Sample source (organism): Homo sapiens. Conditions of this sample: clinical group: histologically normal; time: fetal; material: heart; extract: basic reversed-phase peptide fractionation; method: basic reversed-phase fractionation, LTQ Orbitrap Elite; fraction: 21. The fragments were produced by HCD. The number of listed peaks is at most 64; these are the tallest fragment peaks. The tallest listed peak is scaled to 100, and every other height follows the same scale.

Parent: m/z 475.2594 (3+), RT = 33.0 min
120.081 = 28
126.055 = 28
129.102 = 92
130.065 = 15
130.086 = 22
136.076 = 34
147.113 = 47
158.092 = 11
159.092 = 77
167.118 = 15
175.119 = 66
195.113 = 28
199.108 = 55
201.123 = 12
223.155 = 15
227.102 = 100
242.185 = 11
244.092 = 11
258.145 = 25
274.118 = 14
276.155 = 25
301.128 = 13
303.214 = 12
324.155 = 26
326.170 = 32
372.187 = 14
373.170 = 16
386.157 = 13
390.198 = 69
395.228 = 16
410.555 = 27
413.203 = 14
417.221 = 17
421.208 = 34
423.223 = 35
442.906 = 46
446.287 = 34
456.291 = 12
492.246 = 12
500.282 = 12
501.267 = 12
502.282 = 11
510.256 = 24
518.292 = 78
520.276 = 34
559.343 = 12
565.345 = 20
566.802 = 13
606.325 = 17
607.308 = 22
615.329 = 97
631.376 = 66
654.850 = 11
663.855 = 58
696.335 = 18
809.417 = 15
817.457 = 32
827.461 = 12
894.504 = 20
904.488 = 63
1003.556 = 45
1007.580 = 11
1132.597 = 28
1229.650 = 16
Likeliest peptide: PPPEVSWLKNEK (firm, 99%)
Chemical formula: C66H102N16O19
Theoretical neutral mass: 1422.7507 Da
Precursor mass error: +4.0 ppm
Matched intensity: 78%
Identified fragments: 129.10 y1-H2O, 130.09 y1-NH3, 147.11 y1, 159.09 imm W, 167.12 a2, 195.11 b2, 199.11 internal-PE-CO, 227.10 internal-PE, 242.19 internal-LK, 244.09 internal-NE, 258.15 y2-H2O, 274.12 internal-SW, 276.16 y2, 324.16 internal-PPE, 326.17 internal-PEV, 372.19 y3-H2O, 373.17 y3-NH3, 390.20 y3, 410.56 y10+++, 413.20 internal-PEVS, 421.21 b4, 423.22 internal-PPEV, 442.91 y11+++, 500.28 y4-H2O, 501.27 y4-NH3, 502.28 y8++, 510.26 internal-PPEVS, 518.29 y4, 520.28 b5, 566.80 y9++, 606.33 y10-H2O++, 607.31 b6, 615.33 y10++, 631.38 y5, 654.85 y11-H2O++, 663.86 y11++, 696.34 internal-PPEVSW, 817.46 y6, 904.49 y7, 1003.56 y8, 1132.60 y9, 1229.65 y10